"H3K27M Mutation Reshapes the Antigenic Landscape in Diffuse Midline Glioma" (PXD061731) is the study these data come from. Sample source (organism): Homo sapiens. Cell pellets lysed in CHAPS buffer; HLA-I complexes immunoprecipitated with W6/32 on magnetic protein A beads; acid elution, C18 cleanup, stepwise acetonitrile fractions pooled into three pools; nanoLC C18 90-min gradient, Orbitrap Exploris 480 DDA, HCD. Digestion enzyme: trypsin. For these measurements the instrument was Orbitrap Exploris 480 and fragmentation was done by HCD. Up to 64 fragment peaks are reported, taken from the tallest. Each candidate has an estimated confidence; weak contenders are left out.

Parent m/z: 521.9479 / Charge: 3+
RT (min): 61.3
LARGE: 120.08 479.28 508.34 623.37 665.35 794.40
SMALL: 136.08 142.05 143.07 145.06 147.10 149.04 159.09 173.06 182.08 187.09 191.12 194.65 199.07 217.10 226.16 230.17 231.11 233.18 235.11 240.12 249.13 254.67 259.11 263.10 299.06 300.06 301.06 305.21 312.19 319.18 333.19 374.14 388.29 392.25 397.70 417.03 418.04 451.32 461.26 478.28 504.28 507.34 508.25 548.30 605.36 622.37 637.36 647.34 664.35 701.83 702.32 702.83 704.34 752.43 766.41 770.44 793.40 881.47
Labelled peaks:
451.32	y1 +K(+304.21)
226.16	y1(2+)
508.34	y2 +G
254.67	y2(2+)
623.37	y3 +D
312.19	y3(2+)
770.44	y4 +F
392.25	b1 +(+304.21)-S
479.28	b2 +S
665.35	b3 +W
794.40	b4 +E
605.36	y3-H2O
752.43	y4-H2O
881.47	y5-H2O
461.26	b2-H2O
647.34	b3-H2O
637.36	a3
766.41	a4
145.06	int DG-CO
173.06	int DG
235.11	int FD-CO
263.10	int FD
120.08	F immonium
159.09	W immonium
305.21	intact tag
First choice: (+304.21)-SSWEFDGK(+304.21)
Confidence: secure, 99%
Formula: C59[13C]14H108N12[15N]4O21
Calculated monoisotopic mass: 1562.8226 Da
Error: -0.5 ppm
Share of listed intensity explained: 80%
Bonds covered: 7 of 7
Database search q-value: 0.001
From protein: Titin (TTN, Q8WZ42)
Measured neutral mass: 1562.822 Da